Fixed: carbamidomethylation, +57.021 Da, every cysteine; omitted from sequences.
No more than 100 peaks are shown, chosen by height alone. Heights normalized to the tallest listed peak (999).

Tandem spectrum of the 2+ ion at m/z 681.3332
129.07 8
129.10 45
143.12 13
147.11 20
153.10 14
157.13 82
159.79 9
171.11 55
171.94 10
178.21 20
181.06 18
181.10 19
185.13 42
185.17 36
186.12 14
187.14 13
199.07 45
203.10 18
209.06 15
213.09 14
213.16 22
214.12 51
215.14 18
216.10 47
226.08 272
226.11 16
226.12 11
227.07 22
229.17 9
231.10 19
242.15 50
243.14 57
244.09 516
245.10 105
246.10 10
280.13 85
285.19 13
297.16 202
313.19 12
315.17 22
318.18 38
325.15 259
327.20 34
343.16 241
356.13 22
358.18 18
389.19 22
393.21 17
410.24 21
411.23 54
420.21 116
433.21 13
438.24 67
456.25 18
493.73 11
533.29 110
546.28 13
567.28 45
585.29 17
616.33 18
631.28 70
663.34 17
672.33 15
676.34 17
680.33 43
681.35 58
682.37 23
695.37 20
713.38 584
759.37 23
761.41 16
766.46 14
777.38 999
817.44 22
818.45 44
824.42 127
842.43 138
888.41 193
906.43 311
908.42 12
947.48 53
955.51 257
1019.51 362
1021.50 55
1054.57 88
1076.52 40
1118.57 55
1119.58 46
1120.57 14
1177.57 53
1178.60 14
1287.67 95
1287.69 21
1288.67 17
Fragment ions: 147.11 -> y1 +K, 420.21 -> y4 +GTD, 533.29 -> y5 +L, 777.38 -> y7 +PM(ox), 389.19 -> y7^2, 906.43 -> y8 +E, 1019.51 -> y9 +L, 1118.57 -> y10 +V, 244.09 -> b2 +EN, 343.16 -> b3 +V, 456.25 -> b4 +L, 585.29 -> b5 +E, 129.10 -> y1-H2O, 616.33 -> y6-CH4SO, 713.38 -> y7-CH4SO, 759.37 -> y7-H2O, 842.43 -> y8-CH4SO, 888.41 -> y8-H2O, 955.51 -> y9-CH4SO, 1054.57 -> y10-CH4SO, 226.08 -> b2-H2O, 227.07 -> b2-NH3, 325.15 -> b3-H2O, 438.24 -> b4-H2O, 567.28 -> b5-H2O, 216.10 -> a2, 315.17 -> a3, 672.33 -> precursor-H2O^2, 143.12 -> int(LG-CO), 171.11 -> int(LG), 185.17 -> int(VL-CO), 186.12 -> int(NV-CO), 213.16 -> int(VL), 214.12 -> int(NV), 215.14 -> int(LE-CO), 243.14 -> int(LE), 245.10 -> int(PM(ox)), 327.20 -> int(NVL), 358.18 -> int(PM(ox)L), 631.28 -> int(PM(ox)LGTD), 246.10 -> int(PM(ox))+i
Best hit: ENVLEPM(ox)LGTDK
ID confidence: 0.99
PTMs: oxidation on M7
Chemical formula: C57H96N14O22S
Error: -1.9 ppm
Bond coverage: 7 of 11
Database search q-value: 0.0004
From protein: DNA topoisomerase 2 (LOC113498195, A0A7E5W079)
Location: 940-951

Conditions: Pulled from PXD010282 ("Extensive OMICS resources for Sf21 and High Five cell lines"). Species listed for the study: Spodoptera frugiperda and Trichoplusia ni. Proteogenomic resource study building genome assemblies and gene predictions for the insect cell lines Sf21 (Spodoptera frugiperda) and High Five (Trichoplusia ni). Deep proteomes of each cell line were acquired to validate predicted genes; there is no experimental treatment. Sample details: strain: High Five; material: cells; extract: tryptic peptides, high pH reversed-phase prefractionated; method: MaxQuant Andromeda peak list, HCD FTMS. For digestion, trypsin was used. Fragments with a clear isotope pattern were recalculated as singly charged ions.